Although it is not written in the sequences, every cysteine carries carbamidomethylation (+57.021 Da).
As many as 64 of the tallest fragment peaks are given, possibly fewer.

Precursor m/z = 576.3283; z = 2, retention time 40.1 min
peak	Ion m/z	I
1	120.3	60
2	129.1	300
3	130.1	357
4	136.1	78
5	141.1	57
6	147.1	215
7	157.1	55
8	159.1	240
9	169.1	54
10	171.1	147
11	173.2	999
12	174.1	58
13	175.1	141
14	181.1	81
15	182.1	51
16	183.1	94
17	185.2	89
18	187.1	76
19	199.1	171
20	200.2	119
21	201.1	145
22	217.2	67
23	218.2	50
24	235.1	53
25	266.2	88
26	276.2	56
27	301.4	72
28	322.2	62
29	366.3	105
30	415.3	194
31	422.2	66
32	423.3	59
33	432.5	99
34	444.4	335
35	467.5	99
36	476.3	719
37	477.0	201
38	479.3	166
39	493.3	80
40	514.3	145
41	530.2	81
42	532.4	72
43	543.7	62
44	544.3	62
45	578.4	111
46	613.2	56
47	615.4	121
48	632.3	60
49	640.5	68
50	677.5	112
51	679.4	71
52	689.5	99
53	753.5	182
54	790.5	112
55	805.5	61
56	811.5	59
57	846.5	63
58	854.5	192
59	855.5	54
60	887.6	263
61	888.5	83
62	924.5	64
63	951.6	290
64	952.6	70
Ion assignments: 147.1 = y1 +K | 422.2 = y3 +FK | 493.3 = y4 +A | 640.5 = y5 +M(+15.99) | 753.5 = y6 +L | 854.5 = y7 +T | 951.6 = y8 +P | 201.1 = b2 +SI | 129.1 = y1-H2O | 130.1 = y1-NH3 | 467.5 = y8-H2O++ | 183.1 = b2-H2O | 173.2 = a2 | 476.3 = y8++ or y4-NH3 | 855.5 = y7 M+1 | 952.6 = y8 M+1
Proposed peptide: SIPTLM(+15.99)AFKK (99%)
Mass error: +0.0 ppm
Bonds covered: 7 of 9
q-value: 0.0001
From protein: Thioredoxin (trx, A0QX15)
Location: 71-80
Species: Mycolicibacterium smegmatis

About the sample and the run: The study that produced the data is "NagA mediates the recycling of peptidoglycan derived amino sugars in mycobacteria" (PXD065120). The sample was taken from Mycolicibacterium smegmatis. Recorded for this sample: material: whole cells; medium: Middlebrook 7H9; time: mid-exponential phase (OD600 0.8); genotype: wild type. Digestion: trypsin. Spectra were acquired on Orbitrap Fusion. Fragments were measured at unit resolution, so match them within 0.5 m/z.